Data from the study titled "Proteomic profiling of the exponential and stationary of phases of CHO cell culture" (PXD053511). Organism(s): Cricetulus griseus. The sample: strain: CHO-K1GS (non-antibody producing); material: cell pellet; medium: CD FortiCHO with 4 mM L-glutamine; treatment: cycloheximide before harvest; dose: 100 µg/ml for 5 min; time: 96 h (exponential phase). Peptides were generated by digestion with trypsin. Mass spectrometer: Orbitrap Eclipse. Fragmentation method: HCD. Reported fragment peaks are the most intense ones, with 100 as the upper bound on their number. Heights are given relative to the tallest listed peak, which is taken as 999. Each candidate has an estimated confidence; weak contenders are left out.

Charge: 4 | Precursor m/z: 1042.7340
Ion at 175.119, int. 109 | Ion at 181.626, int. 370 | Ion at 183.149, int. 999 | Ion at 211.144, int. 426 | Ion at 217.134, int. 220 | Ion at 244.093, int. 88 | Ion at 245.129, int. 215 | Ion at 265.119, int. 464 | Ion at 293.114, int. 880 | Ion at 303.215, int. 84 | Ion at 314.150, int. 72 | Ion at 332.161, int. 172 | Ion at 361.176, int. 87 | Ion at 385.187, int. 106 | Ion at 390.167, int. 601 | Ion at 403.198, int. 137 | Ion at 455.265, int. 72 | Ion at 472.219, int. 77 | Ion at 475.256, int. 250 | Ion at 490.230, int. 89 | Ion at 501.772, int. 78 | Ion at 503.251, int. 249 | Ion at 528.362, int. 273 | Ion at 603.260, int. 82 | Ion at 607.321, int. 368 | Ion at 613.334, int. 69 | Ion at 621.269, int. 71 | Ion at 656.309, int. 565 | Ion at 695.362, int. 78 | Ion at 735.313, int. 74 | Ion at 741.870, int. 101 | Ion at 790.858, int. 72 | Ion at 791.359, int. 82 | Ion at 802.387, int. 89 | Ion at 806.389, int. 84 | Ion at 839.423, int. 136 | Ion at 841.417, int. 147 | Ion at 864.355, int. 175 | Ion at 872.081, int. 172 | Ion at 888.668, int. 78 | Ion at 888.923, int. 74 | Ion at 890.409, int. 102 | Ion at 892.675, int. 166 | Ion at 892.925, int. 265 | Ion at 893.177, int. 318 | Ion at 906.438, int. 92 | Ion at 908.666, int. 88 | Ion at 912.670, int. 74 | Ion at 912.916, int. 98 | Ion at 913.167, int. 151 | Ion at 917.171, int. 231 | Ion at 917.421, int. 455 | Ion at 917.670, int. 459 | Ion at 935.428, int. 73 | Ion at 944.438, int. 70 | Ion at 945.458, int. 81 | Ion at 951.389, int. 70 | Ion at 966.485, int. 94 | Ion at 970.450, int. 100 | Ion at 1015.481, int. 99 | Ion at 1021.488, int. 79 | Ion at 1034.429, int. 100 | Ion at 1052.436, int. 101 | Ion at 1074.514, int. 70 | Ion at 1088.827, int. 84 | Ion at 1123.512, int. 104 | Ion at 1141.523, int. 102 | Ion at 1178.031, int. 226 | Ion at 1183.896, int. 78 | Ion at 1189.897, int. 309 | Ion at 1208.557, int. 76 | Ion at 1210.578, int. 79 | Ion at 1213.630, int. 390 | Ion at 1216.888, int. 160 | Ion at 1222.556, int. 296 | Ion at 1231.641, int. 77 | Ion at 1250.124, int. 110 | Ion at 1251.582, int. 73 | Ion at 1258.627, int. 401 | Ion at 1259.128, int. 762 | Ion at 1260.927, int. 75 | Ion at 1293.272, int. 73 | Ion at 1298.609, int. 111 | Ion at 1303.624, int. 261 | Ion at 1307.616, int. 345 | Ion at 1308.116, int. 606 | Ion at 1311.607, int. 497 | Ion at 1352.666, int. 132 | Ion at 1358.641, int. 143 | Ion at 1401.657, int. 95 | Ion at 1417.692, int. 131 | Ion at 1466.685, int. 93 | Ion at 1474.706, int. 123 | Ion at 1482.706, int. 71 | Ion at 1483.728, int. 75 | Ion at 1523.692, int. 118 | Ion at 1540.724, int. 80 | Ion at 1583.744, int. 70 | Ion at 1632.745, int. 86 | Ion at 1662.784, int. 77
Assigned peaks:
b2	293.114
y23-H3PO4(2+) 13C	1259.128
y23(2+) 13C	1308.116
b3	390.167
y10(2+)	656.309
y10	1311.607
a2	265.119
y23-H3PO4(2+)	1258.627
y10-H3PO4	1213.630
y10-H3PO4(2+)	607.321
y23(2+)	1307.616
y33(3+)	1222.556
y4	528.362
a4	475.256
b4	503.251
internal-PFS	332.161
y23(3+)	872.081
y15-H3PO4(2+)	841.417
internal-PFSA	403.198
y25-H3PO4(2+)	1352.666
y12	1523.692
y23-H2O(2+)	1298.609
b10	1123.512
y15(2+)	890.409
y13-H3PO4(2+)	741.870
y17(2+)	1015.481
y25(2+)	1401.657
y17-H3PO4(2+)	966.485
internal-PFSAS	490.230
y2	303.215
y6-H2O	806.389
y13(2+) 13C	791.359
y5	695.362
y8-H3PO4(2+)	501.772
y21(2+)	1208.557
y7-H2O	935.428
y13(2+)	790.858
internal-PIPF	455.265
internal-PFS-H2O	314.150
internal-PFSASM	621.269
internal-PIPFSA	613.334
Interpretation: YEPIPFSASMNESTPTGITDHIAQGPDPNFEES(ph)PKRK, highly likely, 90%
PTMs: phosphorylation on S33
Molecular formula: C179H272N47O64PS
Theoretical neutral mass: 4166.8933 Da
Intensity explained: 51%
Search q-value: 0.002
Protein match: OCIA domain-containing protein 1 (Ociad1, G3IEB4)
Position in protein: 161-197
Observed mass: 4166.907 Da